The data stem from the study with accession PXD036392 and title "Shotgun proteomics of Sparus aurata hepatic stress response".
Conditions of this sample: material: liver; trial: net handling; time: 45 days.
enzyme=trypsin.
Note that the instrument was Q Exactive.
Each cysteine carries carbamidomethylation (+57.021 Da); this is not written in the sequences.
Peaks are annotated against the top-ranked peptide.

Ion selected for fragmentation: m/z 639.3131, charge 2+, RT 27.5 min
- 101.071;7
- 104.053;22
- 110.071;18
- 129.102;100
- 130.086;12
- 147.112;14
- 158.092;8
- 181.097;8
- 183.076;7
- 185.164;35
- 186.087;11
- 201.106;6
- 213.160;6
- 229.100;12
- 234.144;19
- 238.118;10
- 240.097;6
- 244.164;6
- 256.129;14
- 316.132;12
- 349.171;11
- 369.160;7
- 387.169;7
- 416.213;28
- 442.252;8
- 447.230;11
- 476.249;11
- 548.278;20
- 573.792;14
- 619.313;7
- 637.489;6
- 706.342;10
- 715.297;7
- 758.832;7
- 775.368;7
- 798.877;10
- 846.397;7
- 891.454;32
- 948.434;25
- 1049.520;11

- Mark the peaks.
  147.112 (y1); 416.213 (y4); 891.454 (y8); 1049.520 (y10); 573.792 (y11++); 229.100 (b2); 316.132 (b3); 387.169 (b4); 129.102 (y1-H2O); 130.086 (y1-NH3); 369.160 (b4-H2O); 201.106 (a2); 238.118 (PSA-H2O internal); 256.129 (PSA internal); 476.249 (PSYK internal); 104.053 (M immonium)

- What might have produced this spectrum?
  MPSAPSYKPGDK, near certain

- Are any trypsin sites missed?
  There are none.

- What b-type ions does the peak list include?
  b2, b3 and b4.

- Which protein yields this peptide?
  Transketolase (TKT, A0A671VZ43), residues 304 to 315.